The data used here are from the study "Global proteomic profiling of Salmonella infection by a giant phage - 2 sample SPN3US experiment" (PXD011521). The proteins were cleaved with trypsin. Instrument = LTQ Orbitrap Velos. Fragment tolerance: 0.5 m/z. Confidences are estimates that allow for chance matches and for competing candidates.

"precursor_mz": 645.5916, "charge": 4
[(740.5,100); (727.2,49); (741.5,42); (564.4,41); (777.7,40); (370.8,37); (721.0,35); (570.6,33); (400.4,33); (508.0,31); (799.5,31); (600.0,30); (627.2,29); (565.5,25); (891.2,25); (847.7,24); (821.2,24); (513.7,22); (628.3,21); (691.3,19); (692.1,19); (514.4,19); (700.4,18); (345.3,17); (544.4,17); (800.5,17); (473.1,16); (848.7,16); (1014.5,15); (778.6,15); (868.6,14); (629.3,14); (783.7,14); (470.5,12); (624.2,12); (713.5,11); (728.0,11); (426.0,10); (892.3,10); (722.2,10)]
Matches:
* QWWQAVSGALAELLSAQPVAQPTK [0.99]
Theoretical neutral mass: 2578.3544 Da; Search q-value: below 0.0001; Observed mass: 2578.337 Da
Marked peaks: 345.3 y3 | 370.8 y7^2 | 470.5 y9^2 | 508.0 b9^2 | 544.4 y5 | 570.6 y11^2 | 600.0 b11^2 | 627.2 y12^2 | 691.3 y13^2 | 700.4 b5 | 721.0 b13^2 | 727.2 y14^2 | 740.5 y7 | 741.5 y7 iso1 | 777.7 b14^2 | 783.7 y15^2 | 799.5 b6 | 800.5 b6 iso1 | 821.2 b15^2 | 847.7 y17^2 or b16-H2O^2 | 868.6 y8 | 891.2 y18^2 | 1014.5 b9